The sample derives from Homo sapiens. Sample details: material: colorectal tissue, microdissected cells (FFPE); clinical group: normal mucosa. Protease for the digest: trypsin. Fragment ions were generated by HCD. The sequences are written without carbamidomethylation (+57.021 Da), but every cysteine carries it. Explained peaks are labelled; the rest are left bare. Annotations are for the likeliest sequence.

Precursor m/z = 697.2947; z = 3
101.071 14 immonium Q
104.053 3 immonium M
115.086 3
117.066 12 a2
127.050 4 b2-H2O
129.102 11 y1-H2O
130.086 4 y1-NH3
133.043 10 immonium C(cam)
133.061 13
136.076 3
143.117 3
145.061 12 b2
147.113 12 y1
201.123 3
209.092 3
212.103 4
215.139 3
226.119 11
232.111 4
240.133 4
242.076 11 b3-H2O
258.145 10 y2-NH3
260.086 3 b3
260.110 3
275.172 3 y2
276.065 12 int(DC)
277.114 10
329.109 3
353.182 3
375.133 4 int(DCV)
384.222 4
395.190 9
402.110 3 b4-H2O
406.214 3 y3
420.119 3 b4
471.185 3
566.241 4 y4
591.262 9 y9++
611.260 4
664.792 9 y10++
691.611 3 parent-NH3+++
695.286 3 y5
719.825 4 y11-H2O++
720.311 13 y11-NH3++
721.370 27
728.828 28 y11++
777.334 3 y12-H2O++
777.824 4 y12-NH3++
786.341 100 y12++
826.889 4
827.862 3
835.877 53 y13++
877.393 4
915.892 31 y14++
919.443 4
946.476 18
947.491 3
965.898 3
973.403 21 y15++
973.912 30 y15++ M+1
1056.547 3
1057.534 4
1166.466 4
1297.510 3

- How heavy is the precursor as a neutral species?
  With 1.00728 as the proton mass, (m/z − 1.00728) × 3 = 2088.862 Da.

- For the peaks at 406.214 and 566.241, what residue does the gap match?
  The gap is 160.027, which matches cysteine (C) with carbamidomethylation, residue mass 160.031.

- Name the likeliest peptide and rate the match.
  {"GSDCVDQFRAMQECMQK": "99%"}